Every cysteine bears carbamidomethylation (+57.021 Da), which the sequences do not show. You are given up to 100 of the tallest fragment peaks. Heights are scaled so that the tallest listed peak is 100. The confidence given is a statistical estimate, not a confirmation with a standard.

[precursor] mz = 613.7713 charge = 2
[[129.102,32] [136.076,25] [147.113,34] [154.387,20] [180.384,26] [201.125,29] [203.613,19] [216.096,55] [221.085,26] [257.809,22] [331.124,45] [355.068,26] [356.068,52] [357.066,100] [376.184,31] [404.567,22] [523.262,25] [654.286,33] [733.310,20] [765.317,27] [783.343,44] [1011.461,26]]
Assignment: TNDLEMFNDK
Confidence: high
Mods: none
Precursor neutral mass: 1225.528 Da
Residues the ladder does not order: T1-N2, M6-F7, N8-D9
Peak labels:
129.10 → y1-18
147.11 → y1
216.10 → b2
331.12 → b3
376.18 → y3
654.29 → y5
765.32 → y6-18
783.34 → y6
1011.46 → y8

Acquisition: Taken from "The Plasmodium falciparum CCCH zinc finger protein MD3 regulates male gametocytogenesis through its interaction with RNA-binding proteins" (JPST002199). Recorded for this sample: organism: Plasmodium falciparum. Digestion was done with trypsin. The fragments were produced by HCD.